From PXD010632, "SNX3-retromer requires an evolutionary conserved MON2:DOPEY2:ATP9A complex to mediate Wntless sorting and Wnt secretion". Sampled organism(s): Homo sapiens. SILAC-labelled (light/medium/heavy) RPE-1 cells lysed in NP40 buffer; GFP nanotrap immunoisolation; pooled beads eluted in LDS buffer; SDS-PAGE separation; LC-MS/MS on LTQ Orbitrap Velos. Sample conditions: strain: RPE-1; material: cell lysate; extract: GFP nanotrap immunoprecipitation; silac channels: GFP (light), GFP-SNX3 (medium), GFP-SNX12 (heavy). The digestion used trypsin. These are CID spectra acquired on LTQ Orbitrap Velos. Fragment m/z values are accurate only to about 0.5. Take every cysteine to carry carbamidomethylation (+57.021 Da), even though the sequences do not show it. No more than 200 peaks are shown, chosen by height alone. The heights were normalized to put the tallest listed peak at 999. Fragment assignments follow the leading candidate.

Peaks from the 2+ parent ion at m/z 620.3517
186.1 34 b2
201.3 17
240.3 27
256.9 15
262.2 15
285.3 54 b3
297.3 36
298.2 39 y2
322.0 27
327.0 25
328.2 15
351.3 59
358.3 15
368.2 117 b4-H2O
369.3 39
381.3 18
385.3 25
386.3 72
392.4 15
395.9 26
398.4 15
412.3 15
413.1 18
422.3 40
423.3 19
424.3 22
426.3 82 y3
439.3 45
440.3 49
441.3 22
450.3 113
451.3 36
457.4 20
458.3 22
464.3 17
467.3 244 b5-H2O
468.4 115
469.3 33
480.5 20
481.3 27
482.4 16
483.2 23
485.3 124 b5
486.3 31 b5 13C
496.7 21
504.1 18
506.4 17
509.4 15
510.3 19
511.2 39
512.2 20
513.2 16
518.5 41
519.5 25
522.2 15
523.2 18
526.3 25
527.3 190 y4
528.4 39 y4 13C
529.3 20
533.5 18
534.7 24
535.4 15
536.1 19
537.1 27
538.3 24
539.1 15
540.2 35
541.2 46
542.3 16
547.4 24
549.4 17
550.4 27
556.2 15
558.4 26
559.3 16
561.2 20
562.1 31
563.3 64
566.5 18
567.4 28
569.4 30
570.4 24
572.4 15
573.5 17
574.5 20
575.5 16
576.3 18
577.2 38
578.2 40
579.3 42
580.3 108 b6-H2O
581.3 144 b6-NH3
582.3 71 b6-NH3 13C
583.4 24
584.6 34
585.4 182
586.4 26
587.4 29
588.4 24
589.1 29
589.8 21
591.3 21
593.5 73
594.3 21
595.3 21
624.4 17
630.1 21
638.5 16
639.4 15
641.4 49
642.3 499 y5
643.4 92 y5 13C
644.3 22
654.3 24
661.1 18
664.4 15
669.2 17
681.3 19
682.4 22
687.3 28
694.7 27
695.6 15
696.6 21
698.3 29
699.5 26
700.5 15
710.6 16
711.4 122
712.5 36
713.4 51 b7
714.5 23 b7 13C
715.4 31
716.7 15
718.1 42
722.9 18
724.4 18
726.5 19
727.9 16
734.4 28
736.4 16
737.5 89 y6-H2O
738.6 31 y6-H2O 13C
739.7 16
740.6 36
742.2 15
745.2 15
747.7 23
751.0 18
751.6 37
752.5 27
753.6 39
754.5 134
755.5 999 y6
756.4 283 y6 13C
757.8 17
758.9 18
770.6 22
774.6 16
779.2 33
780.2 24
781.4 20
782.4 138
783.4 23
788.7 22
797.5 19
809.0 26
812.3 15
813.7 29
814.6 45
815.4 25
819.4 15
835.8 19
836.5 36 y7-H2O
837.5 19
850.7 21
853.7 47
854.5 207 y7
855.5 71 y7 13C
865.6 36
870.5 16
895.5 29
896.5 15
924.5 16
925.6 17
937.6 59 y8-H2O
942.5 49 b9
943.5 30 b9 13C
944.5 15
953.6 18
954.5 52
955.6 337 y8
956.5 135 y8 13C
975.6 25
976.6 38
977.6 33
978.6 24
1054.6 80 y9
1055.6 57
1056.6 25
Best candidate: ANVTVLDTQIR[Label:13C(6)15N(4)]
Estimated probability: 0.99
PTMs: a heavy SILAC label on R11; Calculated mass: 1238.6858 Da; Precursor error: +2.4 ppm; Cleavages seen: 8 of 10; Protein: Myoferlin (MYOF, Q9NZM1); Protein's organism: Homo sapiens; Precursor neutral mass: 1238.689 Da